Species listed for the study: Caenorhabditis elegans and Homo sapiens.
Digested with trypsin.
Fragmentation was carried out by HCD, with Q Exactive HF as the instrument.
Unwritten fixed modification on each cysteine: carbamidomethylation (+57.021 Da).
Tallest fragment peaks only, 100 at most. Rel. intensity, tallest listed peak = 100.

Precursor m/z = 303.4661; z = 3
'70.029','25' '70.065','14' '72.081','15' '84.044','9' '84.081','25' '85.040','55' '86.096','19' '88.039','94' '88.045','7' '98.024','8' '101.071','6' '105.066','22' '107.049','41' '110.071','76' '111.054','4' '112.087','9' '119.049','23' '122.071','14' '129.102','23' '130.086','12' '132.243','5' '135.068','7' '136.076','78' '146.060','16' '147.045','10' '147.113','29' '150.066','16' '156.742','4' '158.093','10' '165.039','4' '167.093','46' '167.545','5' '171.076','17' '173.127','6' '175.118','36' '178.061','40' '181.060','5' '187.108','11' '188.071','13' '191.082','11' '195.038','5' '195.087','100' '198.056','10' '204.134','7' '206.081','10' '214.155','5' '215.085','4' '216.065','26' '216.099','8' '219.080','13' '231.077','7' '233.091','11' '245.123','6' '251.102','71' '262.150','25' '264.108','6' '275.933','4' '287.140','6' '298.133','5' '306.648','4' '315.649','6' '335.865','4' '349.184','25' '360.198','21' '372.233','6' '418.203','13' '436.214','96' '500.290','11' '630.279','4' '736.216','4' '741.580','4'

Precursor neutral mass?
Result 907.376 Da; calc: (m/z − 1.00728) × 3.

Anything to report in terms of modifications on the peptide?
No modification to report.

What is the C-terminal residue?
R (arginine).

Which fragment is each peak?
175.118 y1 +R
262.150 y2 +S
349.184 y3 +S
436.214 y4 +S
287.140 y5^2 +H
315.649 y6^2 +G
158.093 y1-NH3
245.123 y2-NH3
418.203 y4-H2O
306.648 y6-H2O^2
88.039 a1
251.102 a2
110.071 H immonium
112.087 R-NH3 immonium
136.076 Y immonium

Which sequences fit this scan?
- DYGHSSSR [0.99]

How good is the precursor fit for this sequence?
The error is -2.1 ppm, given a calculated m/z of 303.4667.

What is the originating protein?
RNA-binding motif protein, X chromosome (RBMX, P38159, Homo sapiens), residues 245 to 252; it is shared, with other genes numbering 1.